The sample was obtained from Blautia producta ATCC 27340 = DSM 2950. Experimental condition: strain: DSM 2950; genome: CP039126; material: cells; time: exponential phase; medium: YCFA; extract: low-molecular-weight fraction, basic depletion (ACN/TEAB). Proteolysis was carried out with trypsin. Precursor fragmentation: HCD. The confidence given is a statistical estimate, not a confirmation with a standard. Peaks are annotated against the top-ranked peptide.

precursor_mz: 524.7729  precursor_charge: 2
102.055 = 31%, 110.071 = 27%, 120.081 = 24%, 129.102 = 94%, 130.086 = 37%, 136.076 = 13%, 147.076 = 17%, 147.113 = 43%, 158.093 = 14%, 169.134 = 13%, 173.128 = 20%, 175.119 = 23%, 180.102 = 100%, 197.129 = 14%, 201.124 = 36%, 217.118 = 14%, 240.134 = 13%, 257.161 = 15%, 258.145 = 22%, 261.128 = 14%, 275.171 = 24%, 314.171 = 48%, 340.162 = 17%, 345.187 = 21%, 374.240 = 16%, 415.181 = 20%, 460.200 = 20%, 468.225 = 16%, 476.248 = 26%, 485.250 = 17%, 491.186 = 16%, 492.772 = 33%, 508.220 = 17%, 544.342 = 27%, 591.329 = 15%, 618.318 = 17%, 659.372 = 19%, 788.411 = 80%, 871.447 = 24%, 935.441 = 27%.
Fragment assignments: Imm-E at 102.055 | y1-H2O at 129.102 | y1-NH3 at 130.086 | y1 at 147.113 | b2-CH4SO at 197.129 | y2-H2O at 257.161 | y2-NH3 at 258.145 | b2 at 261.128 | y2 at 275.171 | y3 at 374.240 | internal EDVA at 415.181 | y8^2+ at 468.225 | p-CH4SO^2+ at 492.772 | y5 at 544.342 | y6 at 659.372 | y7 at 788.411 | y8-CH4SO at 871.447 | y8 at 935.441
Proposed peptide: IM(ox)EDVAVQK
Conf.: 99%
Next best: none close
Modified residues: oxidation on M2; Calculated monoisotopic mass: 1047.5270 Da; Mass error: +4.0 ppm; Explained intensity: 51%; Backbone bonds with an ion: 7 of 8; Stretches of unproven order: V5-A6